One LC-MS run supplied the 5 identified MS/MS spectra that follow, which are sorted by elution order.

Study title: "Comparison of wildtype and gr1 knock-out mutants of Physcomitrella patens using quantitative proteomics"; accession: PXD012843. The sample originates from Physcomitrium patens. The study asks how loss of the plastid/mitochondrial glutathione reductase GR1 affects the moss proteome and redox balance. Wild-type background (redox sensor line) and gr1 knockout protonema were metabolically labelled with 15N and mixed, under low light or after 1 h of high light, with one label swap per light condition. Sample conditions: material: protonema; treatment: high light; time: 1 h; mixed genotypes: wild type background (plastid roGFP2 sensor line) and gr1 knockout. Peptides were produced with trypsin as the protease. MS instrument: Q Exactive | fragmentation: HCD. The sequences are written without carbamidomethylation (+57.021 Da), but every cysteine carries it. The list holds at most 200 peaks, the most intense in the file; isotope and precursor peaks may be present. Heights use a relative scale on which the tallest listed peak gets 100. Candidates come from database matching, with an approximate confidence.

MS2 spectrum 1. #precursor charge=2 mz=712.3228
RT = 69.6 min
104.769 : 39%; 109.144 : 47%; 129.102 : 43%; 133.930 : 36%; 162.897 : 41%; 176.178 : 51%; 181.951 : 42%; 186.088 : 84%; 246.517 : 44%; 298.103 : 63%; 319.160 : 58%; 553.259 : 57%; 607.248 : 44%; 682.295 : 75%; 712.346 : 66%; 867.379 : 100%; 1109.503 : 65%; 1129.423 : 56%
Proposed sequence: ANEELNAEYADGK (0.99)
Modifications: none | Protein: NAD(P)H-hydrate epimerase (LOC112279055, A0A7I4D2Z9)
Fragment matches: 129.102 y1-H2O, 186.088 b2, 298.103 b3-NH3, 319.160 y3, 553.259 y5, 682.295 y6, 867.379 y8, 1109.503 y10

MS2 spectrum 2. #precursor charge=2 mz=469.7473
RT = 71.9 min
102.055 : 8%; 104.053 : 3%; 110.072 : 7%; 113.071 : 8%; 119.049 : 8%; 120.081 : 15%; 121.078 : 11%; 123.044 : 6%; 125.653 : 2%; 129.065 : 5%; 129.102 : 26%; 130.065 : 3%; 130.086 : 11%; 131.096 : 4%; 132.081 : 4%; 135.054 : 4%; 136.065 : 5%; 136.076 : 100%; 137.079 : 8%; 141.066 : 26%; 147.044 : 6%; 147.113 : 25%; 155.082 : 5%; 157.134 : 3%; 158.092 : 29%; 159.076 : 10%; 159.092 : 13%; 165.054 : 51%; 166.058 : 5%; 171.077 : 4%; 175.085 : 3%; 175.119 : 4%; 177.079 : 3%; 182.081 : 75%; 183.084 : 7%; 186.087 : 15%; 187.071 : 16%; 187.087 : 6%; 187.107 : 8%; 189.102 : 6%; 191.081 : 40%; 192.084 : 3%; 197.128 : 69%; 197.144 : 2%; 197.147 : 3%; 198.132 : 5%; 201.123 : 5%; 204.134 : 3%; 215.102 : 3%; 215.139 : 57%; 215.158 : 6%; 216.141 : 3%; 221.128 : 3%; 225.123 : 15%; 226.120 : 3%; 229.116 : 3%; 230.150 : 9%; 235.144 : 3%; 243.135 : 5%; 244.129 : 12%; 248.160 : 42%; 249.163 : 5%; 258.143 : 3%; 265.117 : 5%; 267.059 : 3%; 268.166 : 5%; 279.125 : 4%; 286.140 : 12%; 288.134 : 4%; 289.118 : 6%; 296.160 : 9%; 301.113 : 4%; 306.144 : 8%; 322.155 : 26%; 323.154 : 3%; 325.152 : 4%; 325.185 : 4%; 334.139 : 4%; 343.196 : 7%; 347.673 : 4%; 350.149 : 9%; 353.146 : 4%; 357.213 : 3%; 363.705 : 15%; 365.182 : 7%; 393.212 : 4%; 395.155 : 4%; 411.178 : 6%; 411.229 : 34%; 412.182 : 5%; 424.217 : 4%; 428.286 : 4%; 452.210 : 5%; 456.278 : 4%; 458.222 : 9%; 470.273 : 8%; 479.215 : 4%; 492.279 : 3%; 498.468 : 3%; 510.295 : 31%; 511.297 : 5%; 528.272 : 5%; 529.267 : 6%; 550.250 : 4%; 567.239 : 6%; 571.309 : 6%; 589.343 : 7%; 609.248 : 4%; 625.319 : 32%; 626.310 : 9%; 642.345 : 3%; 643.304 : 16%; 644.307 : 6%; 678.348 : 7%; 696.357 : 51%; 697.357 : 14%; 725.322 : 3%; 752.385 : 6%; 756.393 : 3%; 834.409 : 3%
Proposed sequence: ELADVYTK (0.99)
Modifications: none
Fragment matches: 102.055 a1, 129.102 y1-H2O, 130.086 y1-NH3, 136.076 imm Y, 137.079 imm Y isotope, 147.113 y1, 215.139 a2, 216.141 a2 isotope, 225.123 b2-H2O, 230.150 y2-H2O, 243.135 b2, 248.160 y2, 249.163 y2 isotope, 286.140 int. ADV, 296.160 b3-H2O, 393.212 y3-H2O, 411.229 y3, 479.215 int. DVYT, 492.279 y4-H2O, 510.295 y4, 511.297 y4 isotope, 528.272 b5, 625.319 y5, 678.348 y6-H2O, 696.357 y6, 697.357 y6 isotope

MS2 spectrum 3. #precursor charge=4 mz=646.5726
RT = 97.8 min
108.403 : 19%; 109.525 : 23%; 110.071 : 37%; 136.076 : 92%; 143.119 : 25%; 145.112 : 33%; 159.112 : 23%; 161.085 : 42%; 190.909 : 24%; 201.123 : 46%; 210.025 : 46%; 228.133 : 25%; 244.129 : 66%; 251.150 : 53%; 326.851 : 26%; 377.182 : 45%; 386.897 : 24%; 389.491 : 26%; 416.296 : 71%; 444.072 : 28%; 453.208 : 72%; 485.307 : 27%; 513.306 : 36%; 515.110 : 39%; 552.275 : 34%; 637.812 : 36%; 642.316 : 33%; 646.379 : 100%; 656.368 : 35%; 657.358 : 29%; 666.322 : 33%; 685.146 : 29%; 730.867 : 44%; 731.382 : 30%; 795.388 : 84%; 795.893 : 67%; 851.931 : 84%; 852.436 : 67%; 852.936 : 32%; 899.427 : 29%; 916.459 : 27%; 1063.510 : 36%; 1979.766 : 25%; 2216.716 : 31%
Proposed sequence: HLSDVNSQLEGERDTEELDLRK (0.90)
Modifications: none | Protein: Uncharacterized protein (LOC112293626, A0A2K1J972)
Fragment matches: 110.071 imm H, 251.150 b2, 377.182 b7 2+, 416.296 y3, 453.208 b4, 552.275 b5, 642.316 parent-NH3 4+, 666.322 b6, 730.867 y12 2+, 795.388 y13 2+, 795.893 y13 2+ isotope, 851.931 y14 2+, 852.436 y14 2+ isotope, 852.936 y14 2+ 2nd isotope

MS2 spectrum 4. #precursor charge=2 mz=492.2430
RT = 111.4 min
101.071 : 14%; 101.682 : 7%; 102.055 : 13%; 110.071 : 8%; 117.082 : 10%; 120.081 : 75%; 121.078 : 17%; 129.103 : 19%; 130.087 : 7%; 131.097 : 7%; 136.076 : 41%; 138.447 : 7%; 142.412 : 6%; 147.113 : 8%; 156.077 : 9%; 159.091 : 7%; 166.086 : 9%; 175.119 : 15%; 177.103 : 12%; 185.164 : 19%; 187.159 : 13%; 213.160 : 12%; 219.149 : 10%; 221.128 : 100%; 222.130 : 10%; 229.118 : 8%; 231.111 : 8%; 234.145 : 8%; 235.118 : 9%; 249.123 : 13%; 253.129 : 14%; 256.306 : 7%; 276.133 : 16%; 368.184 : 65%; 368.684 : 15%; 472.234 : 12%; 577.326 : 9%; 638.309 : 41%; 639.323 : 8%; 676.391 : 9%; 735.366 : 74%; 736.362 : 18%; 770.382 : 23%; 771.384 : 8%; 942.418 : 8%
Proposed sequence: TFPGCFVR (0.90)
Modifications: only the fixed ones
Fragment matches: 120.081 imm F, 175.119 y1, 221.128 a2, 222.130 a2 isotope, 231.111 b2-H2O, 249.123 b2, 368.184 y6 2+, 368.684 y6 2+ isotope, 638.309 y5, 735.366 y6

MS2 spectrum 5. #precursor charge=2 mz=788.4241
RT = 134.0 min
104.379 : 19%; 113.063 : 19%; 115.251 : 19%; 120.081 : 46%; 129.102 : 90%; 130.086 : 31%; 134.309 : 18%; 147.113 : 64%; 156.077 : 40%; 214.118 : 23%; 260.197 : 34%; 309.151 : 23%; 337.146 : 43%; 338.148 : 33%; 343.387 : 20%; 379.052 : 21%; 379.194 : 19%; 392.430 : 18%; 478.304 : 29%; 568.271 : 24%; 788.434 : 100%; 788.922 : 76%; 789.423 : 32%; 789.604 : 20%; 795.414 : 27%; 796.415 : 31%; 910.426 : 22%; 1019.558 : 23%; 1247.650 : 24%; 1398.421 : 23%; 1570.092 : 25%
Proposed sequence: KADELLQNADAFIK (0.90)
Modifications: none | Protein: Uncharacterized protein (LOC112281944, A9RJU4)
Fragment matches: 120.081 imm F, 129.102 y1-H2O, 130.086 y1-NH3, 147.113 y1, 260.197 y2, 478.304 y4, 1019.558 y9